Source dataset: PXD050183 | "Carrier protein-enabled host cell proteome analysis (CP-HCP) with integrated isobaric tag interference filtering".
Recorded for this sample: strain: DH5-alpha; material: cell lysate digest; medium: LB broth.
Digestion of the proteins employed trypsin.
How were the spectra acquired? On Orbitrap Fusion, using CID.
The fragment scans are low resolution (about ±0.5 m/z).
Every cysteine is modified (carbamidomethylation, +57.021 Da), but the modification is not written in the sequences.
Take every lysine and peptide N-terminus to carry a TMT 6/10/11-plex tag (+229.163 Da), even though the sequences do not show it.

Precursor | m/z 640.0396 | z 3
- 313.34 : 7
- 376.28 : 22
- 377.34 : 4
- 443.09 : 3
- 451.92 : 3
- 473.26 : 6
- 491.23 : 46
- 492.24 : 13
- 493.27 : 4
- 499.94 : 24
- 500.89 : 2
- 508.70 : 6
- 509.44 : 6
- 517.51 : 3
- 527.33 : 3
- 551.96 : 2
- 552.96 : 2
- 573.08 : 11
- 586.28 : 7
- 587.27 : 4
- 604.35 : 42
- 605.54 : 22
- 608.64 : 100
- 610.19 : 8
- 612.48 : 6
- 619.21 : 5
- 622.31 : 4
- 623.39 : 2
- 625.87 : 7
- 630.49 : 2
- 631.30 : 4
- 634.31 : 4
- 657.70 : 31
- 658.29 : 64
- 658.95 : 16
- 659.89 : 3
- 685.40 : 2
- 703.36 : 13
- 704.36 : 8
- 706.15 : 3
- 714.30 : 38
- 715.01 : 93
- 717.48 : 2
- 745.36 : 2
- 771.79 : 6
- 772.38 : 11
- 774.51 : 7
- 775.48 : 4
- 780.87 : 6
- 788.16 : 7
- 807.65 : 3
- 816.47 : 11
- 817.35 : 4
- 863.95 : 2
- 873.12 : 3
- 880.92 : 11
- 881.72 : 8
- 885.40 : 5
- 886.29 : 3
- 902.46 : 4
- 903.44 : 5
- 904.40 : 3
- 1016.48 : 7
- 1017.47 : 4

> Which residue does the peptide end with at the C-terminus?
Lysine, written K.

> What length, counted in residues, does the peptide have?
It contains 14 residues.

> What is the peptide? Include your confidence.
ASDELASIQAVIDK
Probability: 99%

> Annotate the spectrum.
| m/z | ion |
|---|---|
| 376.28 | y1+ |
| 377.34 | y1+ iso1 |
| 473.26 | y2-H2O+ |
| 491.23 | y2+ |
| 492.24 | y2+ iso1 |
| 499.94 | b8-H2O++ or y7-NH3++ |
| 551.96 | y8++ |
| 573.08 | b9++ |
| 604.35 | y3+ |
| 605.54 | y3+ iso1 |
| 608.64 | b10++ |
| 658.29 | b11++ |
| 685.40 | y4-H2O+ |
| 703.36 | y4+ |
| 704.36 | y4+ iso1 |
| 714.30 | b12++ |
| 745.36 | b5+ |
| 772.38 | b13++ |
| 774.51 | y5+ |
| 775.48 | y5+ iso1 |
| 816.47 | b6+ |
| 817.35 | b6+ iso1 |
| 902.46 | y6+ |
| 903.44 | b7+ |
| 904.40 | b7+ iso1 |
| 1016.48 | b8+ |
| 1017.47 | b8+ iso1 |

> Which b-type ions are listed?
b5, b6, b7, b8, b9, b10, b11, b12 and b13.